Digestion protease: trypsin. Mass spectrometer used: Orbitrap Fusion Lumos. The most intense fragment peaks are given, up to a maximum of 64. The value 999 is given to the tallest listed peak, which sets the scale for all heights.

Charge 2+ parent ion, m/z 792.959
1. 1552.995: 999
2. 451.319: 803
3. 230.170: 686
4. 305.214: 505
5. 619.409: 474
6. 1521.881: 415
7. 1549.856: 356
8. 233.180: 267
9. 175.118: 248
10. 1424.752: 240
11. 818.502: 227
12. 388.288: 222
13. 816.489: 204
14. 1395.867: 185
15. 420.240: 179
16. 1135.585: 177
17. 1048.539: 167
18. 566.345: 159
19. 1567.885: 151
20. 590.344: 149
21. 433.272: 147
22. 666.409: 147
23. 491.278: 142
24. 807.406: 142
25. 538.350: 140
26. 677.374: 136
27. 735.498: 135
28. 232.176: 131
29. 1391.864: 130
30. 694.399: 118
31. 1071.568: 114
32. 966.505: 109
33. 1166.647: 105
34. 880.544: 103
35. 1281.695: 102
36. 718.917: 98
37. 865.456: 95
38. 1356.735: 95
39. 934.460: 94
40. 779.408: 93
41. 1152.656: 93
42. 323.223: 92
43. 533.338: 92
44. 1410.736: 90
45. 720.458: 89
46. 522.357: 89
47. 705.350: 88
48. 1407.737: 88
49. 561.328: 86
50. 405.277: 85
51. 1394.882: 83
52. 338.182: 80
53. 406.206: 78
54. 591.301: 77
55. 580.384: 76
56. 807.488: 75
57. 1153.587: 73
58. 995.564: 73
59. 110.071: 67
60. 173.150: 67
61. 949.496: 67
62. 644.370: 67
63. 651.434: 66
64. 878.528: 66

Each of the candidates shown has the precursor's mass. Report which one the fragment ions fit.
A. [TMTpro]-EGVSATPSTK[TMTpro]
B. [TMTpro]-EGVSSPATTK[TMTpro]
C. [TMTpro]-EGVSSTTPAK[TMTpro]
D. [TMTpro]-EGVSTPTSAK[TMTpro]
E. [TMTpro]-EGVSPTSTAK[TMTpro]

Option C: [TMTpro]-EGVSSTTPAK[TMTpro]. The b and y ion matches total 5 for A, 5 for B, 10 for C, 7 for D and 6 for E.

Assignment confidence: 0.99
Interpreted peaks:
451.319 y1
305.214 intact tag
619.409 y3
590.344 b3
491.278 b2
677.374 b4
966.505 b7
865.456 b6
720.458 y4
522.357 y2
995.564 y7